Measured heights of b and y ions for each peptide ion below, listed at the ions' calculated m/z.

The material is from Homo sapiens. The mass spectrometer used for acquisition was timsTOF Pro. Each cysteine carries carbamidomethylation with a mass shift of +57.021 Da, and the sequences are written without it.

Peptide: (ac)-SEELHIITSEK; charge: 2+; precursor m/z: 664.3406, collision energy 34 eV
388.135 | 100 b3
1069.589 | 89 y9
751.362 | 85 b6
827.462 | 84 y7
259.092 | 77 b2
501.219 | 62 b4
940.546 | 50 y8

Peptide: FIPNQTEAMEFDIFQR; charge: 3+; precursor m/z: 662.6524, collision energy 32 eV
863.399 | 100 y14^2
825.425 | 80 y6
450.246 | 74 y3
563.330 | 64 y4
901.441 | 48 b8
1156.546 | 41 y9
678.357 | 19 y5
954.468 | 7 y7

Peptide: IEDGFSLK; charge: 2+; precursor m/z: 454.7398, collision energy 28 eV
795.388 | 100 y7
666.346 | 66 y6
347.229 | 22 y3
551.319 | 20 y5
358.161 | 18 b3
649.283 | 12 b6
243.134 | 12 b2
260.197 | 11 y2
494.297 | 7 y4
762.367 | 6 b7

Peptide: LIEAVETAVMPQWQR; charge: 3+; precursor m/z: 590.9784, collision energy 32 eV
714.368 | 100 y5
357.688 | 60 y5^2
756.414 | 51 b7
617.315 | 45 y4
845.409 | 38 y6
827.451 | 37 b8
655.366 | 36 b6
1116.562 | 31 y9
427.255 | 30 b4
944.477 | 24 y7
526.324 | 21 b5
489.257 | 10 y3

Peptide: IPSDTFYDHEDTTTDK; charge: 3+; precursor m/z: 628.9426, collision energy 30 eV
837.842 | 100 y14^2
612.754 | 36 y10^2
680.310 | 32 y6
686.289 | 31 y11^2
809.352 | 26 y7
886.368 | 25 y15^2
794.326 | 22 y13^2
946.411 | 22 y8
473.709 | 20 y8^2
1076.468 | 19 b9
736.812 | 9 y12^2
1371.570 | 8 y11